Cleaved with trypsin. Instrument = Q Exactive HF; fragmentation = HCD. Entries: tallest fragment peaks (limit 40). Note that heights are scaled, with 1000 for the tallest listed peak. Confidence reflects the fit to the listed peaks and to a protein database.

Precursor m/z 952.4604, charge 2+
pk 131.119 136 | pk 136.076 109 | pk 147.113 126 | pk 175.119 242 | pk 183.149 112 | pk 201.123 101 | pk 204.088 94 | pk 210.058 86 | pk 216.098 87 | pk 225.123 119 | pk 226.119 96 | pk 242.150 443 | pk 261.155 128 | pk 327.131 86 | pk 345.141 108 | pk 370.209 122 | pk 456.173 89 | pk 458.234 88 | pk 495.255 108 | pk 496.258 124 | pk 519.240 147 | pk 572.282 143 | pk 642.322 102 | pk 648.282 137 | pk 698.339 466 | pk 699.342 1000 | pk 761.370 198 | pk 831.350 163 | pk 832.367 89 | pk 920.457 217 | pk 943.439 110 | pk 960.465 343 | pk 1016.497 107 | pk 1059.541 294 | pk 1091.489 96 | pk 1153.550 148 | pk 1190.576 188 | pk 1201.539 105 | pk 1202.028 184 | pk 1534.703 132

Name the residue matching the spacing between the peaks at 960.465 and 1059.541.
Measured gap 99.076 versus residue mass 99.068: a match to valine (V).

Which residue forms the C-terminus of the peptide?
K, lysine.

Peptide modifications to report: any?
Nope.

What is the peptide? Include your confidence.
  LQQSEQMVAQLEEENK: 0.99

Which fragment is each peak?
147.113 = y1 +K, 261.155 = y2 +N, 519.240 = y4 +EE, 648.282 = y5 +E, 761.370 = y6 +L, 960.465 = y8 +AQ, 1059.541 = y9 +V, 1190.576 = y10 +M, 1534.703 = y13 +SEQ, 242.150 = b2 +LQ, 370.209 = b3 +Q, 225.123 = b2-NH3, 943.439 = p-H2O++, 327.131 = QSE-H2O internal, 345.141 = QSE internal

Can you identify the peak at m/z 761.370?
m/z 761.370 is assigned as y6, that is, the last 6 residues (LEEENK), charge 1+.

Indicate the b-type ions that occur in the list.
b2 and b3.